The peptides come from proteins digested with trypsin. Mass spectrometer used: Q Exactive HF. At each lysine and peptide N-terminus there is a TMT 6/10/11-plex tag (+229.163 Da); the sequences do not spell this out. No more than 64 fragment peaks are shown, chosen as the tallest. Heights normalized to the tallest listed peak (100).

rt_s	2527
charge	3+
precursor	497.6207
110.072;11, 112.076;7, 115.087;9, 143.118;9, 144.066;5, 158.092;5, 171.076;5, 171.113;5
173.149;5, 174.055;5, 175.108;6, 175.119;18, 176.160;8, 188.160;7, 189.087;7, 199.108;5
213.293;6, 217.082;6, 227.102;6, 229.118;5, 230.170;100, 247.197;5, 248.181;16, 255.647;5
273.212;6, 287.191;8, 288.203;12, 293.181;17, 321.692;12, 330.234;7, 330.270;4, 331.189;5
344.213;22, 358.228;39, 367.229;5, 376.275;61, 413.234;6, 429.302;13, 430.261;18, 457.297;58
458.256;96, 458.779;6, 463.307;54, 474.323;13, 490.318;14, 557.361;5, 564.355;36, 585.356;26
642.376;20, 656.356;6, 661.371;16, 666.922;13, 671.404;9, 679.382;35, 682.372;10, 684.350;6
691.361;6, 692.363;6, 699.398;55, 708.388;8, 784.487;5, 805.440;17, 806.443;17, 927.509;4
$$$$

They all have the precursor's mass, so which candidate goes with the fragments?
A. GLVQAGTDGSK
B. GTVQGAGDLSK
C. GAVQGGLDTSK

The answer is C, GAVQGGLDTSK. Matched b and y ions stand at 3 for A, 3 for B and 11 for C.

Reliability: confident
Annotation: 143.12 [int(AV-28)]; 171.08 [int(TS-18)]; 171.11 [int(AV)]; 189.09 [int(TS)]; 217.08 [int(DT)]; 229.12 [int(LD)]; 230.17 [whole tag]; 287.19 [b1]; 330.23 [a2]; 331.19 [y4-18(2+)]; 358.23 [b2]; 376.28 [y1]; 429.30 [a3]; 457.30 [b3]; 463.31 [y2]; 557.36 [a4]; 564.36 [y3]; 585.36 [b4]; 642.38 [b5]; 661.37 [y4-18]; 671.40 [a6]; 679.38 [y4]; 682.37 [b6-17]; 699.40 [b6]; 927.51 [b8]